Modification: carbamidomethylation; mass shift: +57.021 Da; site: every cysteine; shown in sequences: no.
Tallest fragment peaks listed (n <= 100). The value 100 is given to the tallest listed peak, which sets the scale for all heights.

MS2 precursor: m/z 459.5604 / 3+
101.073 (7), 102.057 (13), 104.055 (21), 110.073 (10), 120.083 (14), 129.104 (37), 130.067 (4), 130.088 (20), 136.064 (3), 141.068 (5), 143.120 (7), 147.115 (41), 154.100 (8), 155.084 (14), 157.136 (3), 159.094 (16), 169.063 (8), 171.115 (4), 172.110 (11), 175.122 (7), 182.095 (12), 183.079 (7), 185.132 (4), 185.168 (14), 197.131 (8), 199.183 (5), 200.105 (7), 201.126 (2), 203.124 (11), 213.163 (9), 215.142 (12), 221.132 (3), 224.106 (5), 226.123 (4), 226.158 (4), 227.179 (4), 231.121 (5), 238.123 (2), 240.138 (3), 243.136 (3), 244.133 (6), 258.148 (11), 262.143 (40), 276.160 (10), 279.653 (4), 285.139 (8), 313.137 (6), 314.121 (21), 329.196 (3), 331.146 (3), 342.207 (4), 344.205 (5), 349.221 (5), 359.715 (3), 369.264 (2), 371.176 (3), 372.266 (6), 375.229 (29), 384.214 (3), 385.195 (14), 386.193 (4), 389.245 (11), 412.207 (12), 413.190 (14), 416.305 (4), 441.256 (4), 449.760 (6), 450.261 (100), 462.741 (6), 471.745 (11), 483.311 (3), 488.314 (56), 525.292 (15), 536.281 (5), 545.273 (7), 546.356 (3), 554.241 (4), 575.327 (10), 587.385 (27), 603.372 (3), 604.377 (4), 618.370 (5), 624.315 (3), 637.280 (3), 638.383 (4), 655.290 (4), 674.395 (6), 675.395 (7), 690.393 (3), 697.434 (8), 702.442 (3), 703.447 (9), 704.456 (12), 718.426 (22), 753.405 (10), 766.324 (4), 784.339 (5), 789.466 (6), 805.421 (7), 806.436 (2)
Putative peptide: EGTFHTEWLEK 99%
Precursor error: +13.4 ppm
Intensity explained: 25%
Cleavages seen: 7 of 10
Protein match: 6-phosphogluconate dehydrogenase, decarboxylating (gndA, A0A1D2LDY5)
Residues: 461-471
Protein's organism: Brochothrix thermosphacta
Measured neutral mass: 1375.659 Da
Fragment annotation: 147.12 y1; 276.16 y2; 389.25 y3; 575.33 y4; 805.42 y6; 471.75 y7(2+); 624.32 y10(2+); 129.10 y1-18; 130.09 y1-17; 258.15 y2-18; 130.07 y2-17(2+); 279.65 y4-17(2+); 462.74 y7-18(2+); 169.06 b2-18; 554.24 b5-18; 655.29 b6-18; 784.34 b7-18; 102.06 a1; 110.07 imm(H); 120.08 imm(F); 159.09 imm(W)
Probable co-eluting peptide: QAMVLLDK, 2+, precursor 459.27. Ions: 200.11 b2; 262.14 y2; 331.15 b3; 375.23 y3; 488.31 y4; 587.39 y5; 718.43 y6; 789.47 y7

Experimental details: Sample details: material: bacterial cells; medium: meat simulation medium; time: exponential growth phase. Enzymatic digestion was performed using trypsin. For these measurements the instrument was Q Exactive HF-X and fragmentation was done by HCD.